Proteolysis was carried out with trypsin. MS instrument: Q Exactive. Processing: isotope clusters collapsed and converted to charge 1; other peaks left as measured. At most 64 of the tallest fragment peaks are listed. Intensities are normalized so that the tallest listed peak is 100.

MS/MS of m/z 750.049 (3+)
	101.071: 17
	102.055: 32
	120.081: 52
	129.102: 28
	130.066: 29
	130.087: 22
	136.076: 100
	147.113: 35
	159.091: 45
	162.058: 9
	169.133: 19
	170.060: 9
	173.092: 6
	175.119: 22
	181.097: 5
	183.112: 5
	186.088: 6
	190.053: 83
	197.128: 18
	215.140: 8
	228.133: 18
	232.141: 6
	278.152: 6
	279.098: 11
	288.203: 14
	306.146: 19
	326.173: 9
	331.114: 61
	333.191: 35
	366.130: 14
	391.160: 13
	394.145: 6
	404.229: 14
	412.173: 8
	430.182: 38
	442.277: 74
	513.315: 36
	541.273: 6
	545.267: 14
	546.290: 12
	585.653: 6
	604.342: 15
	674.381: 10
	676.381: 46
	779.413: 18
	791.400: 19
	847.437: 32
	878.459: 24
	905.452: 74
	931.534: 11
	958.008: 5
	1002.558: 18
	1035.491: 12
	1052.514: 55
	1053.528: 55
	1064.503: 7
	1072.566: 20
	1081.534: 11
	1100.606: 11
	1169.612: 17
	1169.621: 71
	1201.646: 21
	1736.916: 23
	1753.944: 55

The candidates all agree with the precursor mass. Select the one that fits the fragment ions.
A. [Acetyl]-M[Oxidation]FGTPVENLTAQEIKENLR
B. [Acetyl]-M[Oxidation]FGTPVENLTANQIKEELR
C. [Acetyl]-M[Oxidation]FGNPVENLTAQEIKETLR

B = [Acetyl]-M[Oxidation]FGTPVENLTANQIKEELR. Tally of matched b and y ions: 8 for A, 10 for B and 4 for C.

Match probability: 0.99
Labelled peaks: 101.07 is imm Q, 102.06 is imm E, 120.08 is imm F, 162.06 is a1, 175.12 is y1, 190.05 is b1, 288.20 is y2, 306.15 is int. FGT, 326.17 is int. PVE, 394.15 is b3, 546.29 is y4, 674.38 is y5, 779.41 is y13++, 1100.61 is y9, 1201.65 is y10, 1736.92 is y15-NH3, 1753.94 is y15